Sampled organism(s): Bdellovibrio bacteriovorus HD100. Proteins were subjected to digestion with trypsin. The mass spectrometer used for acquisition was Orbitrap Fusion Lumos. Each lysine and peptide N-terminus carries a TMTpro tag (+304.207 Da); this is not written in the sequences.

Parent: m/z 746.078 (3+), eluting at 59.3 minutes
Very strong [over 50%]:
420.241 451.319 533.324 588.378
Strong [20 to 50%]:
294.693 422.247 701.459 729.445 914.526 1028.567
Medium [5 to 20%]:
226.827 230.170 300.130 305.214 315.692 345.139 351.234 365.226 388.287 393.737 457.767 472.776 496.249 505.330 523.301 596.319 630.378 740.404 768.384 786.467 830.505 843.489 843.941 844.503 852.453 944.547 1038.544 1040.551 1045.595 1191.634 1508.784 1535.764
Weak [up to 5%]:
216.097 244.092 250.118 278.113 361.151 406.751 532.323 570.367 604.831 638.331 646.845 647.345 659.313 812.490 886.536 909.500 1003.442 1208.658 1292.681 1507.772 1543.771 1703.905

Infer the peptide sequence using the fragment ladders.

At charge 3+, a precursor m/z of 746.078 gives a neutral mass of 2235.212 Da.

The y ladder begins at 19.018 (water plus a proton) and is read from the C-terminus:
y1 451.319: +432.301 = K(+304.21)
y2 588.378: +137.059 = H
y3 701.459: +113.081 = L/I
y4 830.505: +129.046 = E
y5 944.547: +114.042 = N
y6 1045.595: +101.048 = T
y7 1208.658: +163.063 = Y
y? 1507.772: +299.114 = an open gap
y? 1703.905: +196.133 = a gap (could be P + V, in either order)
The gap from the last y ion to the whole peptide (MH+) is 532.31, which corresponds to a gap (could be D + L/I, or E + V, or M + P, after taking off the terminal +304.21, in either order)

Starting from a proton (1.007), the b series reads from the N-terminus:
b1 420.241: +419.234 = D with the terminal +304.21
b2 533.324: +113.083 = L/I
b3 630.378: +97.054 = P
b4 729.445: +99.067 = V
b5 786.467: +57.022 = G
b6 843.489: +57.022 = G
b7 914.526: +71.037 = A
b8 1028.567: +114.041 = N
b9 1191.634: +163.067 = Y
b10 1292.681: +101.047 = T
b12 1535.764: +243.083 = a gap (could be D + Q, or E + N, or G + W, in either order)
Last b ion to MH+ minus water: 682.44 = an open gap

DIPVGGANYTNEIHK matches; calculated mass 2235.214 Da. Telling L from I takes more than these masses.

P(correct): 99%
Fragment ions: 451.319 = y(1), 588.378 = y(2), 294.693 = y(2) 2+, 701.459 = y(3), 351.234 = y(3) 2+, 830.505 = y(4), 944.547 = y(5), 472.776 = y(5) 2+, 1045.595 = y(6), 523.301 = y(6) 2+, 1208.658 = y(7), 604.831 = y(7) 2+, 1507.772 = y(11), 1703.905 = y(13), 852.453 = y(13) 2+, 420.241 = b(1), 533.324 = b(2), 630.378 = b(3), 729.445 = b(4), 786.467 = b(5), 843.489 = b(6), 914.526 = b(7), 1028.567 = b(8), 1191.634 = b(9), 1292.681 = b(10), 1535.764 = b(12), 570.367 = y(2)-H2O, 812.490 = y(4)-H2O, 406.751 = y(4)-H2O 2+, 596.319 = y(7)-NH3 2+, 843.941 = y(13)-NH3 2+, 505.330 = a(2), 886.536 = a(7), 740.404 = p-NH3 3+, 216.097 = internal TN, 244.092 = internal NE, 250.118 = internal NY-CO, 278.113 = internal NY, 300.130 = internal GGAN, 345.139 = internal TNE, 496.249 = internal PVGGAN, 305.214 = whole tag, 1508.784 = y(11) isotope